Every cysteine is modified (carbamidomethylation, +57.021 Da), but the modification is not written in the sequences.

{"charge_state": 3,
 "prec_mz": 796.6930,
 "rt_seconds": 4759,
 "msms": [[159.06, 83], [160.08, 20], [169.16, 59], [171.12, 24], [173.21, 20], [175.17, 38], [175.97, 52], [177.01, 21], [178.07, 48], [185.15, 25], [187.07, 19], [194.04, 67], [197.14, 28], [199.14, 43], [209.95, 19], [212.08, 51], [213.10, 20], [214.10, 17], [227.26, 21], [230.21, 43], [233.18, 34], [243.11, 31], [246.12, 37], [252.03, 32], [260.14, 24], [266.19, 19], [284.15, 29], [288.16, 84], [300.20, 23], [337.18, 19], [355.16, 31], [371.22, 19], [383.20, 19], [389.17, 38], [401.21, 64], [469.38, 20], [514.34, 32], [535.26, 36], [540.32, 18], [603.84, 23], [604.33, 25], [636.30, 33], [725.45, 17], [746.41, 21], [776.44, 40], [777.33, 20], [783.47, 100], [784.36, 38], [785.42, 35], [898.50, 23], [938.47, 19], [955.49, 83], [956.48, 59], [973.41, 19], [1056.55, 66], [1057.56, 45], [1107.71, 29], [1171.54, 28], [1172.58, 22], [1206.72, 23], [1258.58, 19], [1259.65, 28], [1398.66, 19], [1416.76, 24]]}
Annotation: {"y1": 175.17, "y2": 246.12, "y4": 535.26, "y5": 636.30, "y6": 783.47, "y7": 898.50, "y8": 955.49, "y9": 1056.55, "y10": 1171.54, "y11": 1258.58, "y13": 1416.76, "b2": 159.06, "b3": 288.16, "b4": 401.21, "b5": 514.34, "b7": 776.44, "b21++": 1107.71, "b4-H2O": 383.20, "a3": 260.14, "b7 iso1": 777.33, "y6 iso1": 784.36, "y8 iso1": 956.48, "y9 iso1": 1057.56, "y10 iso1": 1172.58}
Proposed peptide: TGELIFDPVSASDTGDFTCEAR
Confidence: very high
Alternative assignments: none close
Mods: only the fixed ones
Elemental formula: C101H154N26O39S
Error: -0.6 ppm
Cleavages seen: 16 of 21
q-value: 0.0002
Measured neutral mass: 2387.057 Da

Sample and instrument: Protease used: trypsin. Precursors were fragmented using HCD. Fragments were measured at unit resolution, so match them within 0.5 m/z.